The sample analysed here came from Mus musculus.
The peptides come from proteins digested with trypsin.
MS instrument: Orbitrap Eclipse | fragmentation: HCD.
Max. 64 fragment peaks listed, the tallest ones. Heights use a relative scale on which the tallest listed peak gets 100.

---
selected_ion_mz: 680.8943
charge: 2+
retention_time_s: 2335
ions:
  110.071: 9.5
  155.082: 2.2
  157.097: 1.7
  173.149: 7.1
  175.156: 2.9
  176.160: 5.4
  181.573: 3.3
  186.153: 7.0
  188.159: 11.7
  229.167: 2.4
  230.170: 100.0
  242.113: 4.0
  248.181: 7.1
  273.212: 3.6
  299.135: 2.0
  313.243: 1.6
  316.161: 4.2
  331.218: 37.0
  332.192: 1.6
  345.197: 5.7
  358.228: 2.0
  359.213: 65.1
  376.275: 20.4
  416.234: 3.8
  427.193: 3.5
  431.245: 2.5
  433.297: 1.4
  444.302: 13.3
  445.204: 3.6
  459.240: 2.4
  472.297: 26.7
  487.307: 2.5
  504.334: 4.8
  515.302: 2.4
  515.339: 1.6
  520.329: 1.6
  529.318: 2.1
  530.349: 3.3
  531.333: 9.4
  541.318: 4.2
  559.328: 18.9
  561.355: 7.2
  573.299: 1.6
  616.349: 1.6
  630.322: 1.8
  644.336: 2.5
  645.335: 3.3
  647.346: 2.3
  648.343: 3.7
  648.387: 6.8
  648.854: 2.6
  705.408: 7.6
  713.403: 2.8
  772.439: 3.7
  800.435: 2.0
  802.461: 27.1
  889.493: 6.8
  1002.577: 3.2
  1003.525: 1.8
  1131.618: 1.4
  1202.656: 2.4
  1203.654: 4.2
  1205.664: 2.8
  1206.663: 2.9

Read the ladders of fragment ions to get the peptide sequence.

The neutral mass is 1359.774 Da for the 2+ precursor at m/z 680.8943.

Here is the y series, read from the C-terminus and starting from water plus a proton (19.018):
y1 376.275: +357.257 = K(+229.16)
y2 504.334: +128.059 = Q
y3 561.355: +57.021 = G
y4 648.387: +87.032 = S
y5 705.408: +57.021 = G
y6 802.461: +97.053 = P
y7 889.493: +87.032 = S
y8 1002.577: +113.084 = L/I
From the last y ion to the intact peptide (MH+): 358.20 = E with the terminal +229.16

Beginning at a proton (1.007), read the b ions from the N-terminus:
b1 359.213: +358.206 = E with the terminal +229.16
b2 472.297: +113.084 = L/I
b3 559.328: +87.031 = S
b5 713.403: +154.075 = a gap, perhaps G + P
b6 800.435: +87.032 = S
From the final b ion to the whole peptide (MH+ minus water): 542.34 = an open gap

Peptide matched to the spectrum: (tmt)-ELSPGSGQK(tmt), computed mass 1359.776 Da. The ladders do not distinguish L from I.

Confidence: very high, 99%
Peaks accounted for:
| m/z | ion |
|---|---|
| 376.28 | y1+ |
| 504.33 | y2+ |
| 561.36 | y3+ |
| 648.39 | y4+ |
| 705.41 | y5+ |
| 802.46 | y6+ |
| 889.49 | y7+ |
| 1002.58 | y8+ |
| 359.21 | b1+ |
| 472.30 | b2+ |
| 559.33 | b3+ |
| 713.40 | b5+ |
| 800.44 | b6+ |
| 487.31 | y2-NH3+ |
| 541.32 | b3-H2O+ |
| 331.22 | a1+ |
| 444.30 | a2+ |
| 531.33 | a3+ |
| 772.44 | a6+ |
| 155.08 | int(PG) |
| 242.11 | int(SPG) |
| 299.14 | int(PGSG) |
| 427.19 | int(PGSGQ) |
| 230.17 | tag ion |